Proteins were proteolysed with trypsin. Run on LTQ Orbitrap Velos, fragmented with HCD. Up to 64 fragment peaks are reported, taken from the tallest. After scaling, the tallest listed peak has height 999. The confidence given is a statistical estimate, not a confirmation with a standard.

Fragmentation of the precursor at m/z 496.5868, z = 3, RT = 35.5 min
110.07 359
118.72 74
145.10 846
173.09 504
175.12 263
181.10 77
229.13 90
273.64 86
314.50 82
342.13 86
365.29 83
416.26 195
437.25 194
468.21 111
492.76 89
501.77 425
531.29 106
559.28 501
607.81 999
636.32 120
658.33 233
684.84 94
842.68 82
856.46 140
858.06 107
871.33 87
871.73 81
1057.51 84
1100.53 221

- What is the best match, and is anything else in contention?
  TATPDESVRDAVAR (near certain, 99%)

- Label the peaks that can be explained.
  145.10 → a(2)
173.09 → b(2)
175.12 → y(1)
229.13 → y(2)-17
416.26 → y(4)
437.25 → y(8)^2
468.21 → b(5)-18
492.76 → y(9)-18^2
501.77 → y(9)^2
531.29 → y(5)
559.28 → y(10)^2
607.81 → y(11)^2
658.33 → y(12)^2
684.84 → y(13)-18^2
856.46 → y(8)-17
1100.53 → y(10)-17

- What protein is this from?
  CBS domain-containing protein (FQA18_03875, A0A558GDP7), residues 212 to 225.